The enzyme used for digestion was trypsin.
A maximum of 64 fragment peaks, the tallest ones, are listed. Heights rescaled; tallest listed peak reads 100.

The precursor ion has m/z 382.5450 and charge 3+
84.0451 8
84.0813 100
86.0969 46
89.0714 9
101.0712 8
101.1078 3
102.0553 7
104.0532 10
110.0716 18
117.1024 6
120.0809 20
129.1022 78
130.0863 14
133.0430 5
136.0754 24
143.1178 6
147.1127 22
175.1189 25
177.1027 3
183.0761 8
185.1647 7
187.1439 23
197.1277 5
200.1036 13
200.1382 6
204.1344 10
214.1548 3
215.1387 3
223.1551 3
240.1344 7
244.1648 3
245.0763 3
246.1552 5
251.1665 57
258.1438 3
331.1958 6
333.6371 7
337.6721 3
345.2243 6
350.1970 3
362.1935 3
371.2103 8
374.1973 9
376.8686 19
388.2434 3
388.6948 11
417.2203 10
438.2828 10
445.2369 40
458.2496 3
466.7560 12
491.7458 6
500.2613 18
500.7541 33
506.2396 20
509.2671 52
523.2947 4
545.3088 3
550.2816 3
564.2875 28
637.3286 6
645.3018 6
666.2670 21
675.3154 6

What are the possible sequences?
KQIC[Carbamidomethyl]DIGRR, 99%

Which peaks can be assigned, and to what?
84.0451: imm. Q-NH3
84.0813: imm. K-NH3
86.0969: imm. L/I
101.0712: imm. Q
101.1078: a1+
120.0809: b2-H2O++
133.0430: imm. C(cam)
175.1189: y1+
240.1344: b2-NH3+
251.1665: y4++
376.8686: parent-NH3+++
388.2434: y3+
388.6948: y6++
445.2369: y7++
500.2613: y8-H2O++
500.7541: y8-NH3++
509.2671: y8++
645.3018: b5+